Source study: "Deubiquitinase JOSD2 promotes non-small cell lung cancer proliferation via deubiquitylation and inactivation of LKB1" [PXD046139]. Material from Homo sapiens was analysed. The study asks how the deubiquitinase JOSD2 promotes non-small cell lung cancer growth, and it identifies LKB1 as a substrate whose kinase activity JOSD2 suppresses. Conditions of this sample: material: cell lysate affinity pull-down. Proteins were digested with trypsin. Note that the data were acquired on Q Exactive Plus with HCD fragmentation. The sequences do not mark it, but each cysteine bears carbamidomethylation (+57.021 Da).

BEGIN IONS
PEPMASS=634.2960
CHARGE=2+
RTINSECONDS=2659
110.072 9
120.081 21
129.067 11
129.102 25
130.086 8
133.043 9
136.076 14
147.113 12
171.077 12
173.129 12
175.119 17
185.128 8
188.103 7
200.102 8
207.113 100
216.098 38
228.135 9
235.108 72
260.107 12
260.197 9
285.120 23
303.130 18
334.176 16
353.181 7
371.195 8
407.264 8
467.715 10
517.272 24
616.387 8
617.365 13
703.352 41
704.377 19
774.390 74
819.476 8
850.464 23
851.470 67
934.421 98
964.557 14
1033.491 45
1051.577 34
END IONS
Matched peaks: 175.119: y1; 517.272: y4; 703.352: y5; 774.390: y6; 934.421: y7; 467.715: y7++; 1033.491: y8; 235.108: b2; 334.176: b3; 207.113: a2; 228.135: internal-NL; 260.107: internal-VC; 120.081: imm. F; 133.043: imm. C(cam)
ID: SFVCAWNLDR (prob. 99%)
PTMs: only the fixed ones
Chemical formula: C56H82N16O16S
Theoretical neutral mass: 1266.5815 Da
Mass error: -3.2 ppm
Bond coverage: 6 of 9
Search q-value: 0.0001
Taxon: Homo sapiens
Order not fixed by the main ion series: S1-F2, N7-D9